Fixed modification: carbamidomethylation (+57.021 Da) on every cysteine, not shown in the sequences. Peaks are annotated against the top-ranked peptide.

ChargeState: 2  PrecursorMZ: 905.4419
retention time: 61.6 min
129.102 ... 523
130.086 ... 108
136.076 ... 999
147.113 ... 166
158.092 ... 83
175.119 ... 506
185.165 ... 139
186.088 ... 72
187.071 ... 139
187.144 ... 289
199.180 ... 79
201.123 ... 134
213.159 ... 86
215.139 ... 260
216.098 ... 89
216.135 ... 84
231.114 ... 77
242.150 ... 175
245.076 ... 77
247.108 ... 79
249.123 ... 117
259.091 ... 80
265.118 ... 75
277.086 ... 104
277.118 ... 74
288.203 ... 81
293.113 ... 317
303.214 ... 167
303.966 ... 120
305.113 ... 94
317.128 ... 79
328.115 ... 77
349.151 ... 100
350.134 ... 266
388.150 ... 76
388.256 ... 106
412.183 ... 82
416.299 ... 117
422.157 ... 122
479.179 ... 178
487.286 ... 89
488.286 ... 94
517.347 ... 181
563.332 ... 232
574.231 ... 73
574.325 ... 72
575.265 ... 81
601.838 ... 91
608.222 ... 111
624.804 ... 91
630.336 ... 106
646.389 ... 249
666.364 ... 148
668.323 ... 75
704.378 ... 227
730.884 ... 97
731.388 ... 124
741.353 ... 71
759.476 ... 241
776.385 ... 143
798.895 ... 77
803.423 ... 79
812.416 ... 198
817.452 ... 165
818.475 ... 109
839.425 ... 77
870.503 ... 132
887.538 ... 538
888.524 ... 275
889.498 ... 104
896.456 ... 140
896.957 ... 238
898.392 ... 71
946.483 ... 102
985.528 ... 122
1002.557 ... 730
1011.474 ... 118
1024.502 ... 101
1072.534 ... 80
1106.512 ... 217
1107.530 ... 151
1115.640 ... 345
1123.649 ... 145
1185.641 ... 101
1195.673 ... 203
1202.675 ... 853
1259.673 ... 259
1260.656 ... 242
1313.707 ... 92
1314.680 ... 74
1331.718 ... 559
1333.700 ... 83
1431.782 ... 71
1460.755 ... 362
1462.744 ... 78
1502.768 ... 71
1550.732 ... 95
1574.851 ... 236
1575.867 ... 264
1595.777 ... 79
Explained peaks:
mz,ion
136.076,imm(Y)
158.092,y1-NH3
175.119,y1
187.071,b2
187.144,int TL-CO
201.123,int SL
215.139,int TL
242.150,int QL
259.091,int EE
265.118,int YE-CO
293.113,int YE
303.214,y2
350.134,b3
416.299,y3
422.157,int YEE
479.179,b4
517.347,y4
601.838,y10^2
608.222,b5
646.389,y5
666.364,y11^2
730.884,y12^2
731.388,y12^2 isotope
759.476,y6
812.416,y13^2
839.425,y14-NH3^2
870.503,y7-NH3
887.538,y7
985.528,y8-NH3
1002.557,y8
1115.640,y9
1185.641,y10-NH3
1202.675,y10
1313.707,y11-H2O
1314.680,y11-NH3
1331.718,y11
1460.755,y12
Candidate peptides:
  N[Deamidated]AYEESLDQLETLKR 0.98
Modifications: deamidation on N1; Elemental formula: C77H124N20O30; Theoretical neutral mass: 1808.8792 Da; Precursor error: -5.5 ppm; Neutral mass: 1808.869 Da

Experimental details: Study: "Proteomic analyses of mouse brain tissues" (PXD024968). Organism(s): Mus musculus. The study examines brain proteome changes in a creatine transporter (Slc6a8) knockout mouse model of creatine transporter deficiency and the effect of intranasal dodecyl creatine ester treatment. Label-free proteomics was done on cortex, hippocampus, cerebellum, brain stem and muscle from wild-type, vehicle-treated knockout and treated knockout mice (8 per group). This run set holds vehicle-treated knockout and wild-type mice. The proteins were cleaved with trypsin. MS/MS on Q Exactive HF, fragmentation by HCD.